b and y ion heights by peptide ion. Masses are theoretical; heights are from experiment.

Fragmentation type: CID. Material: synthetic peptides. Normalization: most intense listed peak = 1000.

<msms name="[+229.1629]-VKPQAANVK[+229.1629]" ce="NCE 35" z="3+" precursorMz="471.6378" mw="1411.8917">
<moz>229.170 277.697 295.197 329.239 330.716 341.726 366.234 376.276 377.245 412.763 430.264 457.334 469.785 475.344 478.790 519.319 554.386 589.387 660.424 682.445 731.461 753.482 824.519</moz>
<ab>20 10 30 20 30 40 200 850 470 760 30 790 20 50 560 1000 10 320 160 50 140 20 20</ab>
<annotation>"b(2)^2" "b(3)^2" "y(3)^2" "b(1)" "y(4)^2" "b(4)^2" "y(5)^2" "y(1)" "b(5)^2" "b(6)^2" "y(6)^2" "b(2)" "b(7)^2" "y(2)" "y(7)^2" "b(8)^2" "b(3)" "y(3)" "y(4)" "b(4)" "y(5)" "b(5)" "b(6)"</annotation>
</msms>

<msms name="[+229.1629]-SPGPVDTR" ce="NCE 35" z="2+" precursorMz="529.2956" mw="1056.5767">
<moz>175.119 276.167 317.202 391.194 414.255 471.276 490.262 587.315 667.398 741.389 782.425 883.472</moz>
<ab>60 960 90 10 10 30 30 40 20 70 1000 20</ab>
<annotation>"y(1)" "y(2)" "b(1)" "y(3)" "b(2)" "b(3)" "y(4)" "y(5)" "b(5)" "y(7)" "b(6)" "b(7)"</annotation>
</msms>

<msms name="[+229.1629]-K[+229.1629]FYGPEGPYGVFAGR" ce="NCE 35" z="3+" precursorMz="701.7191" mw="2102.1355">
<moz>232.140 294.218 303.178 367.752 433.730 449.284 450.246 462.240 477.794 526.321 549.314 575.288 587.428 590.842 603.799 606.336 619.353 667.879 685.330 734.497 749.411 769.399 777.922 827.456 866.452 897.560 900.990 923.473 936.508 954.581 965.019 1052.516 1149.569 1180.677 1206.590 1237.698 1369.654 1516.722</moz>
<ab>20 120 60 250 70 570 230 20 560 100 90 160 120 1000 30 290 900 70 50 100 300 130 790 880 430 150 350 930 170 230 260 90 210 70 320 90 70 60</ab>
<annotation>"y(2)" "b(1)^2" "y(3)" "b(2)^2" "y(8)^2" "b(3)^2" "y(4)" "y(9)^2" "b(4)^2" "b(5)^2" "y(5)" "y(11)^2" "b(1)" "b(6)^2" "y(12)^2" "y(6)" "b(7)^2" "b(8)^2" "y(13)^2" "b(2)" "b(9)^2" "y(7)" "b(10)^2" "b(11)^2" "y(8)" "b(3)" "b(12)^2" "y(9)" "b(13)^2" "b(4)" "b(14)^2" "y(10)" "y(11)" "b(6)" "y(12)" "b(7)" "y(13)" "y(14)"</annotation>
</msms>

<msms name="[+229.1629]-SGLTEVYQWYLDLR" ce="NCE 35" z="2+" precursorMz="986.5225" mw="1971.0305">
<moz>288.203 317.202 374.224 403.230 487.308 516.314 578.793 588.355 679.377 717.398 816.466 865.457 979.530 993.515 1107.588 1156.579 1255.647 1293.668 1384.690 1456.731 1485.737 1569.815 1598.821 1655.843 1684.842 1797.926</moz>
<ab>250 40 60 40 120 30 20 110 70 380 430 160 60 40 410 350 260 200 130 160 220 90 50 100 1000 50</ab>
<annotation>"y(2)" "b(1)" "b(2)" "y(3)" "b(3)" "y(4)" "y(8)^2" "b(4)" "y(5)" "b(5)" "b(6)" "y(6)" "b(7)" "y(7)" "b(8)" "y(8)" "y(9)" "b(9)" "y(10)" "b(10)" "y(11)" "b(11)" "y(12)" "y(13)" "b(12)" "b(13)"</annotation>
</msms>

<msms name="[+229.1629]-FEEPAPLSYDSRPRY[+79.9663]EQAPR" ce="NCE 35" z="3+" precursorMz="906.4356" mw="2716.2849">
<moz>272.172 343.209 377.239 471.267 500.224 506.281 548.750 600.310 635.324 670.317 732.377 803.414 811.407 843.340 852.878 859.933 909.420 937.984 957.947 993.465 999.441 1013.551 1041.991 1059.498 1096.494 1100.583 1106.513 1124.020 1171.034 1188.049 1223.568 1263.646 1272.094 1339.627 1378.673</moz>
<ab>20 10 70 80 10 160 20 150 280 1000 30 90 80 60 50 760 10 20 20 190 30 40 360 10 30 20 70 90 40 30 140 30 40 10 410</ab>
<annotation>"y(2)" "y(3)" "b(1)" "y(4)" "y(7)^2" "b(2)" "y(8)^2" "y(5)" "b(3)" "y(10)^2" "b(4)" "b(5)" "b(12)^2" "y(6)" "y(13)^2" "b(13)^2" "y(14)^2" "b(14)^2" "y(15)^2" "y(16)^2" "y(7)" "b(7)" "y(17)^2" "b(15)^2" "y(8)" "b(8)" "y(18)^2" "b(16)^2" "y(19)^2" "b(17)^2" "b(18)^2" "b(9)" "b(19)^2" "y(10)" "b(10)"</annotation>
</msms>

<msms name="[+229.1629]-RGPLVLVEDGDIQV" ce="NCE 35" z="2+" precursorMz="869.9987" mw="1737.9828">
<moz>359.229 386.271 443.293 482.829 531.277 540.346 547.350 604.864 633.374 646.304 653.430 690.888 747.430 752.498 775.347 811.459 964.651 1093.693 1208.720 1265.741 1380.768 1493.853</moz>
<ab>22 56 11 56 11 22 78 656 22 11 67 1000 200 100 44 689 67 44 78 33 33 44</ab>
<annotation>"y(3)" "b(1)" "b(2)" "b(7)^2" "y(5)" "b(3)" "b(8)^2" "b(9)^2" "b(10)^2" "y(6)" "b(4)" "b(11)^2" "b(12)^2" "b(5)" "y(7)" "b(13)^2" "b(7)" "b(8)" "b(9)" "b(10)" "b(11)" "b(12)"</annotation>
</msms>

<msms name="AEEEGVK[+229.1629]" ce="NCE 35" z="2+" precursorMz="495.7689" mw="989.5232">
<moz>201.087 330.130 331.208 376.276 395.729 459.172 460.250 475.344 516.194 532.366 615.262 661.408 790.451</moz>
<ab>80 80 20 1000 220 190 90 180 50 310 480 170 70</ab>
<annotation>"b(2)" "b(3)" "y(4)^2" "y(1)" "y(5)^2" "b(4)" "y(6)^2" "y(2)" "b(5)" "y(3)" "b(6)" "y(4)" "y(5)"</annotation>
</msms>

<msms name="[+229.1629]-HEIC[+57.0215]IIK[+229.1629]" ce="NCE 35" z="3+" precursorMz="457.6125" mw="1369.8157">
<moz>245.184 248.639 301.726 305.182 367.229 376.276 381.741 385.197 438.283 441.739 489.360 496.272 498.281 602.444 609.356 762.474 769.386 882.471</moz>
<ab>60 20 50 110 30 590 370 1000 40 810 810 70 140 240 230 60 100 50</ab>
<annotation>"y(2)^2" "b(2)^2" "y(3)^2" "b(3)^2" "b(1)" "y(1)" "y(4)^2" "b(4)^2" "y(5)^2" "b(5)^2" "y(2)" "b(2)" "b(6)^2" "y(3)" "b(3)" "y(4)" "b(4)" "b(5)"</annotation>
</msms>

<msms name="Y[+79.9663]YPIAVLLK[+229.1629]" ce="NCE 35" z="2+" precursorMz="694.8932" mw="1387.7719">
<moz>376.276 407.100 489.360 491.847 504.153 573.378 602.444 617.237 688.274 701.512 772.549 787.343 885.633 900.427 982.686 1013.511</moz>
<ab>610 40 580 690 60 80 1000 360 80 320 650 750 30 390 70 410</ab>
<annotation>"y(1)" "b(2)" "y(2)" "y(7)^2" "b(3)" "y(8)^2" "y(3)" "b(4)" "b(5)" "y(4)" "y(5)" "b(6)" "y(6)" "b(7)" "y(7)" "b(8)"</annotation>
</msms>

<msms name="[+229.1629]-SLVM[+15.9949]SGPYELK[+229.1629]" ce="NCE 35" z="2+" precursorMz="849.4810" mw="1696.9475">
<moz>317.202 376.276 430.286 489.360 529.355 618.402 676.390 763.422 820.444 878.518 935.540 1022.572 1080.560 1169.607 1209.602 1268.676 1322.686 1381.760</moz>
<ab>125 875 625 875 1000 375 500 500 375 625 750 875 250 500 500 375 375 250</ab>
<annotation>"b(1)" "y(1)" "b(2)" "y(2)" "b(3)" "y(3)" "b(4)" "b(5)" "b(6)" "y(5)" "y(6)" "y(7)" "b(8)" "y(8)" "b(9)" "y(9)" "b(10)" "y(10)"</annotation>
</msms>

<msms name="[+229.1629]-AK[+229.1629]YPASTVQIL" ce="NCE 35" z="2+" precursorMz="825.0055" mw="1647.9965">
<moz>495.313 538.829 589.353 638.887 658.465 702.916 759.458 989.618 991.546 1076.651 1177.698 1276.767 1404.825</moz>
<ab>30 30 120 180 50 1000 550 20 10 20 20 80 10</ab>
<annotation>"b(5)^2" "b(6)^2" "b(7)^2" "b(8)^2" "b(2)" "b(9)^2" "b(10)^2" "b(5)" "y(9)" "b(6)" "b(7)" "b(8)" "b(9)"</annotation>
</msms>

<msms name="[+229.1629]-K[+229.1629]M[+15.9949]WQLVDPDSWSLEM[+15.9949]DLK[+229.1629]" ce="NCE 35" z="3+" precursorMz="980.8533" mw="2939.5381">
<moz>376.276 489.360 524.804 581.346 587.428 604.387 630.881 688.394 736.920 751.422 783.390 794.434 837.950 840.903 880.465 890.437 920.543 930.990 993.549 1031.048 1048.601 1080.581 1095.569 1161.685 1169.087 1226.600 1260.754 1266.660 1283.142 1353.692 1375.781 1565.772 1680.799</moz>
<ab>60 90 30 80 10 30 120 1000 20 50 70 180 40 20 70 20 20 120 30 60 20 90 70 10 30 100 40 20 60 80 90 280 30</ab>
<annotation>"y(1)" "y(2)" "b(4)^2" "b(5)^2" "b(1)" "y(3)" "b(6)^2" "b(7)^2" "b(8)^2" "y(4)" "y(11)^2" "b(9)^2" "b(10)^2" "y(12)^2" "y(5)" "y(13)^2" "b(3)" "b(11)^2" "y(6)" "b(13)^2" "b(4)" "y(7)" "b(14)^2" "b(5)" "b(15)^2" "b(16)^2" "b(6)" "y(8)" "b(17)^2" "y(9)" "b(7)" "y(11)" "y(12)"</annotation>
</msms>